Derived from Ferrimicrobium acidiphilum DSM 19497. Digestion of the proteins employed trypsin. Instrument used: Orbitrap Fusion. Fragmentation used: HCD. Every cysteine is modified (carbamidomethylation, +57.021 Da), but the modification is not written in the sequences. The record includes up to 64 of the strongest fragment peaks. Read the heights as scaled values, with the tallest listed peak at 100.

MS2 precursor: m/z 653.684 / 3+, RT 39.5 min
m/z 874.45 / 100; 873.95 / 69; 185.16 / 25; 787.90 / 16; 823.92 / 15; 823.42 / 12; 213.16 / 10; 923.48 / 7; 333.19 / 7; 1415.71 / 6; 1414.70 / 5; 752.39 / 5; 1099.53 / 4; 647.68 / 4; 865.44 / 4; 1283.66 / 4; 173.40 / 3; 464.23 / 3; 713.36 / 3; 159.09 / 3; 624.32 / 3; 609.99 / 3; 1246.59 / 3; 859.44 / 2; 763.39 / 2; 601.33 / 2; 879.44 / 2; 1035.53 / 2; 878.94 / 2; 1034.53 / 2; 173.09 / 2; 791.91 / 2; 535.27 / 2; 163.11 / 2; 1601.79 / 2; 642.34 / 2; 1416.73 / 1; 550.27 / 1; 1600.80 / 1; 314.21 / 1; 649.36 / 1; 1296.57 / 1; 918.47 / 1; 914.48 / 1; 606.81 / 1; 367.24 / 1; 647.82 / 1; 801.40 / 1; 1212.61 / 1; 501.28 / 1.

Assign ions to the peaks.
W immonium (159.09), int TA (173.09), a2+ (185.16), b2+ (213.16), b3+ (314.21), y2+ (333.19), b4-H2O+ (367.24), y3+ (464.23), y4+ (535.27), precursor-H2O+++ (647.68), y13++ (752.39), y6+ (763.39), y14++ (787.90), y15++ (823.42), y15++ 13C (823.92), y7-NH3+ (859.44), y16-NH3++ (865.44), y16++ (873.95), y16++ 13C (874.45), y17-H2O++ (914.48), y17++ (923.48), y9+ (1034.53), y9+ 13C (1035.53)

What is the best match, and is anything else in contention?
LVTAATRPDGTIDLAMWK (prob. 99%)

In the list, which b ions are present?
b2 and b3.